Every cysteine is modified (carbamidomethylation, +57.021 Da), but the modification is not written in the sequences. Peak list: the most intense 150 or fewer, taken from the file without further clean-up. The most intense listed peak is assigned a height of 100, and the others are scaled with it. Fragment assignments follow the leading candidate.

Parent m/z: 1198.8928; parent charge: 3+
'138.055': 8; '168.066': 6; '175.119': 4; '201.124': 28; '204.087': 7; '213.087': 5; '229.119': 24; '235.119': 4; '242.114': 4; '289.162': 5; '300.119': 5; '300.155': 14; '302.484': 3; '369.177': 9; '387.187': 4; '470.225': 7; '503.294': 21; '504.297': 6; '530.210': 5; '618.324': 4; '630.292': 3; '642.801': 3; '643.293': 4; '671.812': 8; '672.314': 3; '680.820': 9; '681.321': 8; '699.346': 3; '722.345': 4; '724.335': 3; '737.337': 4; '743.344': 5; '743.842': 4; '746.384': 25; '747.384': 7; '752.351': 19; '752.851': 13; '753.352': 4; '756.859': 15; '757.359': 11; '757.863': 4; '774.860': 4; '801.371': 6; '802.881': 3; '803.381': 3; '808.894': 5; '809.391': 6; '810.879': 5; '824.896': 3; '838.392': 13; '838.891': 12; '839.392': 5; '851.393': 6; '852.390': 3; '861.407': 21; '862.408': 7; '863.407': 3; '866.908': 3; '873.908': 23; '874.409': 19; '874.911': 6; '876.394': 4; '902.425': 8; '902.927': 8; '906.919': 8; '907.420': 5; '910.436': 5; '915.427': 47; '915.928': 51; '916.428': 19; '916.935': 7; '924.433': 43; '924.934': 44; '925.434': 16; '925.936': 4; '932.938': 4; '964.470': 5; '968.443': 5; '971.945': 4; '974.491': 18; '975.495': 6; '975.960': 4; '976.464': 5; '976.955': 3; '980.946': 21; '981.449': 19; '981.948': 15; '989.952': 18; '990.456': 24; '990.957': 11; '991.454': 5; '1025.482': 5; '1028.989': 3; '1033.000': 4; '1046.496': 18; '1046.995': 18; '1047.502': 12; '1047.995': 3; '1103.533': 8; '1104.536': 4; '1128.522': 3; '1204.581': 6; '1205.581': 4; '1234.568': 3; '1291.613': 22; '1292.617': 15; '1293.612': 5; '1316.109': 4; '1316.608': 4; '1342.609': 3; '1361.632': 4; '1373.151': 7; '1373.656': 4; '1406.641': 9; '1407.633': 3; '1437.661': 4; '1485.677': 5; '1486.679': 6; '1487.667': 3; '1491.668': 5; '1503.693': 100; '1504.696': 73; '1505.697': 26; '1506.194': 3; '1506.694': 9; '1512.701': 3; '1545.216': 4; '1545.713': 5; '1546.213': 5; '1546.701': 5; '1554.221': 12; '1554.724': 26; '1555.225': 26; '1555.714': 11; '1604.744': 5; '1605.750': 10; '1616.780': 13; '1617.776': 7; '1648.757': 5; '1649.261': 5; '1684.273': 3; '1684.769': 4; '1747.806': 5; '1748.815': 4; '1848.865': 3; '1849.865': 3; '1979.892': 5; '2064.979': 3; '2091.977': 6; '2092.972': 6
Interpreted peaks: [(175.119, "y1 +R"), (289.162, "y2 +N"), (503.294, "y4 +TI"), (618.324, "y5 +D"), (746.384, "y6 +Q"), (861.407, "y7 +D"), (974.491, "y8 +I"), (1103.533, "y9 +E"), (1204.581, "y10 +T"), (1291.613, "y11 +S"), (1406.641, "y12 +D"), (1503.693, "y13 +P"), (752.351, "y13(2+)"), (1616.780, "y14 +L"), (808.894, "y14(2+)"), (1747.806, "y15 +M"), (1848.865, "y16 +T"), (1234.568, "y21(2+)"), (1316.109, "y22(2+) +Y"), (1554.221, "y26(2+)"), (1604.744, "y27(2+) +T"), (229.119, "b2 +DI"), (300.155, "b3 +A"), (387.187, "b4 +S"), (722.345, "b7 +TPH"), (851.393, "b8 +E"), (964.470, "b9 +L"), (699.346, "b12(2+) +YRN"), (1512.701, "b13 +D"), (756.859, "b13(2+)"), (838.392, "b14(2+) +Y"), (873.908, "b15(2+) +A"), (924.433, "b16(2+) +T"), (989.952, "b17(2+) +M"), (2091.977, "b18 +L"), (1046.496, "b18(2+)"), (1485.677, "y13-H2O"), (1486.679, "y13-NH3"), (743.344, "y13-H2O(2+)"), (1545.216, "y26-H2O(2+)"), (369.177, "b4-H2O"), (470.225, "b5-H2O"), (915.427, "b16-H2O(2+)"), (980.946, "b17-H2O(2+)"), (201.124, "a2"), (213.087, "PD internal"), (235.119, "PH internal"), (300.119, "PDS internal"), (530.210, "PDSTE internal"), (643.293, "PDSTEI internal"), (504.297, "y4 13C"), (743.842, "y13-H2O(2+) 13C"), (747.384, "y6 13C"), (752.851, "y13(2+) 13C"), (753.352, "y13(2+) 13C2"), (757.359, "b13(2+) 13C"), (757.863, "b13(2+) 13C2"), (809.391, "y14(2+) 13C"), (838.891, "b14(2+) 13C"), (839.392, "b14(2+) 13C2"), (852.390, "b8 13C"), (862.408, "y7 13C"), (863.407, "y7 13C2"), (874.409, "b15(2+) 13C"), (874.911, "b15(2+) 13C2"), (915.928, "b16-H2O(2+) 13C"), (916.428, "b16-H2O(2+) 13C2"), (916.935, "b16-H2O(2+) 13C3"), (924.934, "b16(2+) 13C"), (925.434, "b16(2+) 13C2"), (925.936, "b16(2+) 13C3"), (975.495, "y8 13C"), (981.449, "b17-H2O(2+) 13C"), (981.948, "b17-H2O(2+) 13C2"), (990.456, "b17(2+) 13C"), (990.957, "b17(2+) 13C2"), (991.454, "b17(2+) 13C3"), (1046.995, "b18(2+) 13C"), (1047.502, "b18(2+) 13C2"), (1047.995, "b18(2+) 13C3"), (1104.536, "y9 13C"), (1205.581, "y10 13C"), (1292.617, "y11 13C"), (1293.612, "y11 13C2"), (1316.608, "y22(2+) 13C"), (1407.633, "y12 13C"), (1504.696, "y13 13C"), (1505.697, "y13 13C2"), (1506.694, "y13 13C3"), (1545.713, "y26-H2O(2+) 13C"), (1546.213, "y26-H2O(2+) 13C2"), (1554.724, "y26(2+) 13C"), (1555.225, "y26(2+) 13C2"), (1555.714, "y26(2+) 13C3"), (1617.776, "y14 13C"), (1748.815, "y15 13C"), (1849.865, "y16 13C"), (2092.972, "b18 13C")]
Hits: {"DIASTPHELYRNDYATMLPDSTEIDQDTINR": "confident, 99%"}
PTMs: none
Share of listed intensity explained: 83%
Bonds covered: 26 of 30

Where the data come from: The biological material was derived from Homo sapiens. Epidermis and dermis were separated with EDTA and homogenised in 8 M urea, digested with trypsin SMART beads, reduced, alkylated, extracted with ethyl acetate and desalted on R3 resin; CSH C18 nanoLC, Q Exactive HF, data-dependent acquisition. The peptides come from proteins digested with trypsin.